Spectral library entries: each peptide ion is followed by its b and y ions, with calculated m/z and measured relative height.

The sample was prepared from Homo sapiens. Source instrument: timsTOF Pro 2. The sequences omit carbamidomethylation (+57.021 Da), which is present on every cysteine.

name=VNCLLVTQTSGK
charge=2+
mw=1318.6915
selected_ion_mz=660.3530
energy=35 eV
Peak,Ion m/z,intensity,ion
1,291.166,29,y3
2,374.149,22,b3
3,487.233,27,b4
4,600.317,33,b5
5,621.320,100,y6
6,720.389,41,y7
7,833.473,20,y8
8,928.492,22,b8
9,946.557,35,y9
10,1106.587,21,y10
//

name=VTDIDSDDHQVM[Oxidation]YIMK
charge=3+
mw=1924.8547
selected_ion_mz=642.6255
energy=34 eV
Peak,Ion m/z,intensity,ion
1,278.153,70,y2
2,316.150,70,b3
3,533.265,100,y8++
4,554.301,56,y4
5,691.808,73,y11++
6,701.336,62,y5
7,749.321,58,y12++
8,800.404,30,y6
9,805.863,56,y13++
10,863.377,72,y14++
11,913.900,72,y15++
12,928.463,22,y7
13,1126.465,33,b10
14,1180.549,36,y9
//

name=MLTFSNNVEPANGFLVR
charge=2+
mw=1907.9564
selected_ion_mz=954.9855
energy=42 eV
Peak,Ion m/z,intensity,ion
1,346.180,42,b3
2,387.271,67,y3
3,580.280,61,b5
4,591.361,100,y5
5,694.323,81,b6
6,705.404,52,y6
7,776.441,47,y7
8,808.366,36,b7
9,873.494,54,y8
10,907.434,81,b8
11,1002.537,58,y9
12,1036.477,34,b9
13,1101.605,18,y10
14,1204.567,57,b11
15,1215.648,72,y11
16,1416.723,41,y13
//